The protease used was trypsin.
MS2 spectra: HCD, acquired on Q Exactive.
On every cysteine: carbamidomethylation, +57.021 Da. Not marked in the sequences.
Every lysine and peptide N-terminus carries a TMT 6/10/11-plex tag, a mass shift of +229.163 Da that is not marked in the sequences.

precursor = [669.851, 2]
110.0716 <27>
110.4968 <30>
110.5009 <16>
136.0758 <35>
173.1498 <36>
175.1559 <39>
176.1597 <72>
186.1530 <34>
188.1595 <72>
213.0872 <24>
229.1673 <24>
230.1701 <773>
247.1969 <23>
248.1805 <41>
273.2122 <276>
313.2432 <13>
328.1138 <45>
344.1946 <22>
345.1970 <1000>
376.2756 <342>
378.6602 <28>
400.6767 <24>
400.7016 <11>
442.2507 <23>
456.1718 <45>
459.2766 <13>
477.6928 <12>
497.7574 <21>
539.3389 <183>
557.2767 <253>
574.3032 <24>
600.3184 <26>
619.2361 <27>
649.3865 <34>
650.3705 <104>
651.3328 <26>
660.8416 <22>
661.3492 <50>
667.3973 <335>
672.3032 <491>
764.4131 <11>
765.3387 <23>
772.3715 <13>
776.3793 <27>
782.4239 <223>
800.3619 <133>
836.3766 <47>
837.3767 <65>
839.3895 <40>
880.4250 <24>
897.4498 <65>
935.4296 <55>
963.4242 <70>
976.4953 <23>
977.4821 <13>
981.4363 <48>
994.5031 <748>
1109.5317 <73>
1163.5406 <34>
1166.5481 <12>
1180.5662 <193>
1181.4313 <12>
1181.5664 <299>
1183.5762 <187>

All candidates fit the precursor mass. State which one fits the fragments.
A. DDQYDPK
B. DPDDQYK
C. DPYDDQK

B. The b and y ion matches total 5 for A, 13 for B and 7 for C.

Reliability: 99%
Explained peaks: y1 +K = 376.2756; y2 +Y = 539.3389; y3 +Q = 667.3973; y4 +D = 782.4239; y5 +D = 897.4498; y6 +P = 994.5031; y6^2 = 497.7574; b1 +D = 345.1970; b2 +P = 442.2507; b3 +D = 557.2767; b4 +D = 672.3032; b5 +Q = 800.3619; b6 +Y = 963.4242; y3-18 = 649.3865; y3-17 = 650.3705; y4-18 = 764.4131; y5-17 = 880.4250; y6-18 = 976.4953; y6-17 = 977.4821; a5 = 772.3715; a6 = 935.4296; precursor-18^2 = 660.8416; internal PD = 213.0872; internal PDD = 328.1138; internal PDDQ = 456.1718; internal PDDQY = 619.2361; immonium Y = 136.0758; intact tag = 230.1701